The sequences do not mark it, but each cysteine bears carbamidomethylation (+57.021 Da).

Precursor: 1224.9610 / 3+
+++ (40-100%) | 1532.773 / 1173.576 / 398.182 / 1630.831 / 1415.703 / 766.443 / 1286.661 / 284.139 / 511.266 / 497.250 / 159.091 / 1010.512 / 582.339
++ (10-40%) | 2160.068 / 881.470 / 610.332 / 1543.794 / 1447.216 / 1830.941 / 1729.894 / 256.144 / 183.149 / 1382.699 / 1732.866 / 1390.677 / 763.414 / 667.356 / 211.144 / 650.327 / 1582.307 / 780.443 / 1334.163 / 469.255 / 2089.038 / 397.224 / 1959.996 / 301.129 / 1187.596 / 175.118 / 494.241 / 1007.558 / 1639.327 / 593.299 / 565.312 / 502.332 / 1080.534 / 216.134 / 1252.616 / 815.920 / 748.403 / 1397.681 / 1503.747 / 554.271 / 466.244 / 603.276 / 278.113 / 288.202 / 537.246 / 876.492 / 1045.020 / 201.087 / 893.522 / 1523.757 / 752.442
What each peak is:
159.091 Imm-W
175.118 y1+
183.149 a2+
201.087 int. AE
211.144 b2+
216.134 int. SK
256.144 int. PW-CO
278.113 int. NY
284.139 int. PW
288.202 y2+
301.129 int. WN
397.224 b3+
398.182 int. PWN
494.241 b4-NH3+
497.250 y8-NH3++
502.332 y4+
511.266 b4+
554.271 int. PWNVG
582.339 a5+
610.332 b5+
650.327 b6-NH3+
667.356 b6+
752.442 a7+
763.414 b7-NH3+
766.443 y6+
780.443 b7+
815.920 y13++
876.492 b8-NH3+
881.470 y7+
893.522 b8+
1007.558 b9+
1010.512 y8+
1045.020 y17++
1080.534 y18++
1173.576 y9+
1187.596 y20++
1286.661 y10+
1382.699 b12-H2O+
1390.677 y23++
1397.681 y11-H2O+
1415.703 y11+
1447.216 y24++
1503.747 y25++
1523.757 y26-NH3++
1543.794 y12+
1630.831 y13+
1729.894 y14+
1830.941 y15+
1959.996 y16+
2089.038 y17+
2160.068 y18+
Candidates:
- LPWNVGLLNYETIAEETVSKEIYEDTYTLLR (high, 99%)
Precursor error: +0.0 ppm; Bond coverage: 25 of 30; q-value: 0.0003; Protein's organism: Salmo salar; Residues whose order the peaks leave open: L1-P2, Y10-E11, T12-I13, T26-Y27, T28-L29

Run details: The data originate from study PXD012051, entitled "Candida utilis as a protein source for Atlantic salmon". The sample derives from Salmo salar. Experimental condition: material: blood plasma. The protein sample was treated with trypsin for digestion. The instrument was Q Exactive.